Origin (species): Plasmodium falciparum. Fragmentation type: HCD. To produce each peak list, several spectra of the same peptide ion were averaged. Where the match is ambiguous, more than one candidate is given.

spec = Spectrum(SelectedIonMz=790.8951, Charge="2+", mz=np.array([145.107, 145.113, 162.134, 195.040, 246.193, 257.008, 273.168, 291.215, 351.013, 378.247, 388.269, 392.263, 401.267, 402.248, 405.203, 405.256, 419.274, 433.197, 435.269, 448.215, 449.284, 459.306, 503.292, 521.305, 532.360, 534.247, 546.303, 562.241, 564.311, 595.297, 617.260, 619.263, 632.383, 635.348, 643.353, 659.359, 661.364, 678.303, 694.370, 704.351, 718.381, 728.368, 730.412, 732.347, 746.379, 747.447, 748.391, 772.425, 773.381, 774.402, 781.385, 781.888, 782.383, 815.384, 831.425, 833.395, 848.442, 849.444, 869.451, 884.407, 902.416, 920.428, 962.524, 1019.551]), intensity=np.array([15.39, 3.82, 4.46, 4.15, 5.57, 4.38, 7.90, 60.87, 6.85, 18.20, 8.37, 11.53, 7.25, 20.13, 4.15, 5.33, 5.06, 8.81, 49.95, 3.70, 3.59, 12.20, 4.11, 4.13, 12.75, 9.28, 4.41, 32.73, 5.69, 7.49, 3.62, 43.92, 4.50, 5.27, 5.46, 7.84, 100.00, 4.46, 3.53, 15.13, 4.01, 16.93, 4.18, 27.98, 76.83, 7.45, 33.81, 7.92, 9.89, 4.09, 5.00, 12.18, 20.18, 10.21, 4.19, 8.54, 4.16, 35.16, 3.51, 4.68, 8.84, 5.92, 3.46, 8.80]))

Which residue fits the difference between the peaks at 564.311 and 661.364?
The match is proline (P): gap 97.053, residue mass 97.053.

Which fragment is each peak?
y(1) +K(+144.10) = 291.215 | y(2) +S = 378.247 | y(3) +G = 435.269 | y(4) +E = 564.311 | y(5) +P = 661.364 | y(6) +S = 748.391 | y(7) +T = 849.444 | y(8) +I = 962.524 | y(9) +G = 1019.551 | b(1) +(+144.10)-Q = 273.168 | b(2) +C(+57.02) = 433.197 | b(3) +E = 562.241 | b(4) +G = 619.263 | b(5) +I = 732.347 | b(6) +T = 833.395 | b(7) +S = 920.428 | y(4)-H2O = 546.303 | y(5)-H2O = 643.353 | y(7)-H2O = 831.425 | b(6)-H2O = 815.384 | b(7)-H2O = 902.416 | a(2) = 405.203 | a(3) = 534.247 | a(5) = 704.351 | precursor-H2O++ = 781.888 | precursor-NH3++ = 782.383 | whole tag = 145.107

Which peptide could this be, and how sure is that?
(+144.10)-QC(+57.02)EGITSPEGSK(+144.10) - 99%

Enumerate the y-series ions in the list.
y1, y2, y3, y4, y5, y6, y7, y8 and y9.

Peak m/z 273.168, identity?
The ion at m/z 273.168 is b(1), corresponding to the first residue (Q), charge 1+.

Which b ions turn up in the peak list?
b1, b2, b3, b4, b5, b6 and b7.